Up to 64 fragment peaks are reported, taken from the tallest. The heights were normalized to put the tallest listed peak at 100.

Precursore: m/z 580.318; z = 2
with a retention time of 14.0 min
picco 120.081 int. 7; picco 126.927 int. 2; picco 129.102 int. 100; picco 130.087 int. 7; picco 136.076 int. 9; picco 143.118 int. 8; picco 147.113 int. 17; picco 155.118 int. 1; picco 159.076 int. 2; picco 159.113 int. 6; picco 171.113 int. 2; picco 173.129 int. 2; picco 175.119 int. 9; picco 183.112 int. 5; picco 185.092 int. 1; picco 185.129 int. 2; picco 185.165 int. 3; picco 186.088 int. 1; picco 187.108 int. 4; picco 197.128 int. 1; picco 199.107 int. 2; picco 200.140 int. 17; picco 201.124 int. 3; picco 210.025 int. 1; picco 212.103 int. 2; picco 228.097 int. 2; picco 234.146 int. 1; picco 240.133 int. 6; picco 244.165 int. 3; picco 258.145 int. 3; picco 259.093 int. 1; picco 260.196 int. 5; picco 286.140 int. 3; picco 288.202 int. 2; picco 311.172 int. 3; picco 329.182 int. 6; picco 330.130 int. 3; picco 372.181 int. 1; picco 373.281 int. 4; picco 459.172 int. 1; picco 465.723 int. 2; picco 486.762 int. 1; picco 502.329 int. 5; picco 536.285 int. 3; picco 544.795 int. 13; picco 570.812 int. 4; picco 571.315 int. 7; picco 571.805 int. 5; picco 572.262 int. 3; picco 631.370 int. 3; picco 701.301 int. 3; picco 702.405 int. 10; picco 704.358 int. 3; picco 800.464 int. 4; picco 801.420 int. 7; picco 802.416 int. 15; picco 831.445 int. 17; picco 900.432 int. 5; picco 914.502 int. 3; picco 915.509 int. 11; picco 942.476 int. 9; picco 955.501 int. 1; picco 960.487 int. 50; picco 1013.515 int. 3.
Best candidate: AKEEAEELLK
P(correct): 90%
Modifications: none
Calculated mass: 1158.6132 Da
Bonds covered: 9 of 9
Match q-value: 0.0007
Measured neutral mass: 1158.621 Da
Stretches of unproven order: none
Peak labels:
picco 120.081 int. 7 = ?; picco 126.927 int. 2 = ?; picco 129.102 int. 100 = y_1-H2O; picco 130.087 int. 7 = y_1-NH3; picco 136.076 int. 9 = ?; picco 143.118 int. 8 = ?; picco 147.113 int. 17 = y_1; picco 155.118 int. 1 = ?; picco 159.076 int. 2 = ?; picco 159.113 int. 6 = ?; picco 171.113 int. 2 = ?; picco 173.129 int. 2 = ?; picco 175.119 int. 9 = ?; picco 183.112 int. 5 = b_2-NH3; picco 185.092 int. 1 = ?; picco 185.129 int. 2 = ?; picco 185.165 int. 3 = ?; picco 186.088 int. 1 = ?; picco 187.108 int. 4 = ?; picco 197.128 int. 1 = ?; picco 199.107 int. 2 = ?; picco 200.140 int. 17 = b_2; picco 201.124 int. 3 = ?; picco 210.025 int. 1 = ?; picco 212.103 int. 2 = ?; picco 228.097 int. 2 = ?; picco 234.146 int. 1 = ?; picco 240.133 int. 6 = internal-KE-H2O; picco 244.165 int. 3 = ?; picco 258.145 int. 3 = internal-KE; picco 259.093 int. 1 = internal-EE; picco 260.196 int. 5 = y_2; picco 286.140 int. 3 = ?; picco 288.202 int. 2 = ?; picco 311.172 int. 3 = b_3-H2O; picco 329.182 int. 6 = b_3; picco 330.130 int. 3 = internal-EEA; picco 372.181 int. 1 = ?; picco 373.281 int. 4 = y_3; picco 459.172 int. 1 = internal-EEAE; picco 465.723 int. 2 = ?; picco 486.762 int. 1 = ?; picco 502.329 int. 5 = y_4; picco 536.285 int. 3 = y_9-NH3(2+); picco 544.795 int. 13 = y_9(2+); picco 570.812 int. 4 = ?; picco 571.315 int. 7 = precursor-H2O(2+); picco 571.805 int. 5 = precursor-NH3(2+); picco 572.262 int. 3 = ?; picco 631.370 int. 3 = y_5; picco 701.301 int. 3 = ?; picco 702.405 int. 10 = y_6; picco 704.358 int. 3 = ?; picco 800.464 int. 4 = ?; picco 801.420 int. 7 = ?; picco 802.416 int. 15 = ?; picco 831.445 int. 17 = y_7; picco 900.432 int. 5 = b_8; picco 914.502 int. 3 = ?; picco 915.509 int. 11 = ?; picco 942.476 int. 9 = y_8-H2O; picco 955.501 int. 1 = ?; picco 960.487 int. 50 = y_8; picco 1013.515 int. 3 = b_9.

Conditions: The protease here was trypsin. Acquired with HCD fragmentation.